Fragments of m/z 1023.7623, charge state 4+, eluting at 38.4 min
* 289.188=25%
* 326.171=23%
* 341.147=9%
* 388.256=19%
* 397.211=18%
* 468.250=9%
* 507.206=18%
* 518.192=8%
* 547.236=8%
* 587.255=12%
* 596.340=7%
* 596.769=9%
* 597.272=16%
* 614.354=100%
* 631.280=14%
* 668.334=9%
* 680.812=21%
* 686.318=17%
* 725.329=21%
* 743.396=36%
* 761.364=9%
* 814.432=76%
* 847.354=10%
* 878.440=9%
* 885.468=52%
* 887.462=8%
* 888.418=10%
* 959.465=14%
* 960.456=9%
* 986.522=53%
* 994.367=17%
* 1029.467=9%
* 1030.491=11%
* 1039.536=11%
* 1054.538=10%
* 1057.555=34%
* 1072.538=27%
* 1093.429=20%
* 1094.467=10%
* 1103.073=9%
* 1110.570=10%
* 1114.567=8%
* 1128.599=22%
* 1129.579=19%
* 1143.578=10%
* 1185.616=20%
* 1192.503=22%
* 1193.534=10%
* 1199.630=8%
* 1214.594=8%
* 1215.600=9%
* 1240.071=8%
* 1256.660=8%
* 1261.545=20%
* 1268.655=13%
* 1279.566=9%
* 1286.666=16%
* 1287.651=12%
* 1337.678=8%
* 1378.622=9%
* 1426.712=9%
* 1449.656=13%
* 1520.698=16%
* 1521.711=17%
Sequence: YLDDPDQM[Oxidation]VVSVAAPM[Oxidation]SDAKLEALLTSAAATAAEPEVAAK (prob. 0.99)
Monoisotopic mass: 4090.9966 Da
Explained intensity: 66%
Cleavages seen: 20 of 39
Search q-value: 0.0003
Source protein: Large ribosomal subunit protein bL25 (rplY, A0A0K2G7Z5)
Organism: Nitrospira moscoviensis
Order taken from the database: Y1-D4, P5-Q7, P15-A23, L24-T26, P35-E36, A38-K40
Marked peaks:
* 289.188=25% y3
* 326.171=23% int(PEV)
* 341.147=9% int(PDQ)
* 388.256=19% y4
* 397.211=18% int(PEVA)
* 468.250=9% int(PEVAA)
* 507.206=18% b4
* 518.192=8% int(PM[Oxidation]SDA)
* 547.236=8% none
* 587.255=12% int(PDQM[Oxidation]V)
* 596.340=7% y6-H2O
* 596.769=9% none
* 597.272=16% none
* 614.354=100% y6
* 631.280=14% none
* 668.334=9% none
* 680.812=21% none
* 686.318=17% int(PDQM[Oxidation]VV)
* 725.329=21% none
* 743.396=36% y7
* 761.364=9% none
* 814.432=76% y8
* 847.354=10% b7
* 878.440=9% none
* 885.468=52% y9
* 887.462=8% none
* 888.418=10% none
* 959.465=14% none
* 960.456=9% none
* 986.522=53% y10
* 994.367=17% b8
* 1029.467=9% none
* 1030.491=11% none
* 1039.536=11% y11-H2O
* 1054.538=10% none
* 1057.555=34% y11
* 1072.538=27% none
* 1093.429=20% none
* 1094.467=10% none
* 1103.073=9% none
* 1110.570=10% y12-H2O
* 1114.567=8% none
* 1128.599=22% y12
* 1129.579=19% none
* 1143.578=10% none
* 1185.616=20% none
* 1192.503=22% b10
* 1193.534=10% none
* 1199.630=8% y13
* 1214.594=8% none
* 1215.600=9% none
* 1240.071=8% b23²⁺
* 1256.660=8% none
* 1261.545=20% b11-H2O
* 1268.655=13% y14-H2O
* 1279.566=9% b11
* 1286.666=16% y14
* 1287.651=12% none
* 1337.678=8% none
* 1378.622=9% b12
* 1426.712=9% none
* 1449.656=13% b13
* 1520.698=16% b14
* 1521.711=17% b14 13C

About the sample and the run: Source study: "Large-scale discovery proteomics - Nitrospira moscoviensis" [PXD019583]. Sample species: Nitrospira moscoviensis. The sample: strain: M-1; genome: NZ_CP011801.1; material: cells; medium: NOB mineral salts medium with nitrite; setting: membrane bioreactor, steady state; extract: membrane protein fraction (DDM solubilised). Enzymatic digestion was performed using trypsin. The data come from Q Exactive.